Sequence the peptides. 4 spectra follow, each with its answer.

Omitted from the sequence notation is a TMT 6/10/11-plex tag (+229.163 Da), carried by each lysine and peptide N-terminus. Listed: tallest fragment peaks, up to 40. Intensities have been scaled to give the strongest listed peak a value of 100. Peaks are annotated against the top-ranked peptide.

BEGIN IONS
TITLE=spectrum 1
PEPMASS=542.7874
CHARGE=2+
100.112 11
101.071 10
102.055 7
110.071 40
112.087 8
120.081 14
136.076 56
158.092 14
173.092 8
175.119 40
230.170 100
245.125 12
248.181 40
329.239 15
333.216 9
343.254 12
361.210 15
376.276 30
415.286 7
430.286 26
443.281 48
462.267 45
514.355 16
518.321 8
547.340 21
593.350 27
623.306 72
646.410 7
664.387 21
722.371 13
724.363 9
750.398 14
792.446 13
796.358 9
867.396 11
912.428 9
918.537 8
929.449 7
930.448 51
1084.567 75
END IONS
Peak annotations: 175.12 y1 | 462.27 y4 | 724.36 y6 | 361.21 b1 | 623.31 b3 | 722.37 b4 | 158.09 y1-NH3 | 245.13 y2-NH3 | 333.22 a1 | 1084.57 precursor | 112.09 Imm-R-NH3 | 120.08 Imm-F | 230.17 whole tag
Likeliest peptide: MFDVTSR
Certainty: 95%
Calculated mass: 1083.5586 Da | Share of listed intensity explained: 44% | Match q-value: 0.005 | Species: Homo sapiens | Neutral mass: 1083.560 Da

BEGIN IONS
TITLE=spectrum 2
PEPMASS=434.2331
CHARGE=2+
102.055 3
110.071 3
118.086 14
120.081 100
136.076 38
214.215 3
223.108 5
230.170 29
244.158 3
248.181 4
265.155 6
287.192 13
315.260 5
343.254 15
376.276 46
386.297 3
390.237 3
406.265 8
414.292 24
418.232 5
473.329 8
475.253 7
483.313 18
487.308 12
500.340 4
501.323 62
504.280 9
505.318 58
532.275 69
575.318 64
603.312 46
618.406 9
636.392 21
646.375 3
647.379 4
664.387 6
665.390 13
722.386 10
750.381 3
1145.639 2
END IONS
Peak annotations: 118.09 y1 | 265.16 y2 | 287.19 b1 | 418.23 b2 | 475.25 b3 | 532.28 b4 | 603.31 b5 | 750.38 b6 | 390.24 a2 | 504.28 a4 | 575.32 a5 | 722.39 a6 | 120.08 Imm-F | 230.17 whole tag
Likeliest peptide: GMGGAFV
Certainty: 99%
Calculated mass: 866.4523 Da | Share of listed intensity explained: 50% | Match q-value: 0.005 | Neutral mass: 866.452 Da

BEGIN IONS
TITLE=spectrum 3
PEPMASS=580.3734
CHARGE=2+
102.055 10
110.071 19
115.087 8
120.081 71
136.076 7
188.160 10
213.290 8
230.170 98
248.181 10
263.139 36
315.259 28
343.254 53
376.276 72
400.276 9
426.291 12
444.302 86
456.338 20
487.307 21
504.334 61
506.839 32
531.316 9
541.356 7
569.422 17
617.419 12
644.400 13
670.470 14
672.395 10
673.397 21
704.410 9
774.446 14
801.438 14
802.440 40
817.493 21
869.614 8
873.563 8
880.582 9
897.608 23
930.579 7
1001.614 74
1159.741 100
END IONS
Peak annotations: 263.14 y2 | 704.41 y6 | 817.49 y7 | 343.25 b1 | 456.34 b2 | 569.42 b3 | 670.47 b4 | 897.61 b6 | 880.58 b6-NH3 | 315.26 a1 | 869.61 a6 | 1159.74 precursor | 120.08 Imm-F | 230.17 whole tag
Likeliest peptide: IILTARPF
Certainty: 98%
Calculated mass: 1158.7328 Da | Share of listed intensity explained: 46% | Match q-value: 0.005 | Species: Homo sapiens | Neutral mass: 1158.732 Da

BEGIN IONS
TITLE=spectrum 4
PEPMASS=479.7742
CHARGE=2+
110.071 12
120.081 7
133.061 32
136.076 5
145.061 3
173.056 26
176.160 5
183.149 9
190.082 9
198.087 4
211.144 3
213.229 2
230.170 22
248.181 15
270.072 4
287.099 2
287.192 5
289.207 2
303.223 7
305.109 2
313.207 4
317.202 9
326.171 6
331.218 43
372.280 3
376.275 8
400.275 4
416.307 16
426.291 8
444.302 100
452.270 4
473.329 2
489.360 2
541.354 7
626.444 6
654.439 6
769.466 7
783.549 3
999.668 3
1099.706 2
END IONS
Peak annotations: 133.06 y1 | 190.08 y2 | 305.11 y3 | 331.22 b1 | 444.30 b2 | 541.35 b3 | 654.44 b4 | 769.47 b5 | 173.06 y2-NH3 | 287.10 y3-H2O | 426.29 b2-H2O | 303.22 a1 | 416.31 a2 | 626.44 a4 | 183.15 int(IP-CO) | 211.14 int(IP) | 326.17 int(PID) | 230.17 whole tag
Likeliest peptide: TIPIDGN
Certainty: 99%
Calculated mass: 957.5334 Da | Share of listed intensity explained: 75% | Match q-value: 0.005 | Species: Homo sapiens | Neutral mass: 957.534 Da

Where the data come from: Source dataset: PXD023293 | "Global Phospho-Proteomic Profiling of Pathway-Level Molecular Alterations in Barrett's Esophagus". The biological material was derived from Homo sapiens. Pilot study mapping proteome and phosphoproteome changes in Barrett's esophagus lesions versus paired adjacent normal squamous tissue and biopsies from non-Barrett's patients. Two cohorts of ten biopsies each (discovery, deeply fractionated; validation, shallow) were TMT-multiplexed, with phosphopeptide enrichment. Sample conditions: material: esophageal biopsy; multiplexed: Barrett's esophagus, paired adjacent normal and non-Barrett's control biopsies. Digestion: trypsin. The instrument was Q Exactive HF-X. The peak lists were processed by MaxQuant, which moves fragments of known charge to their 1+ m/z.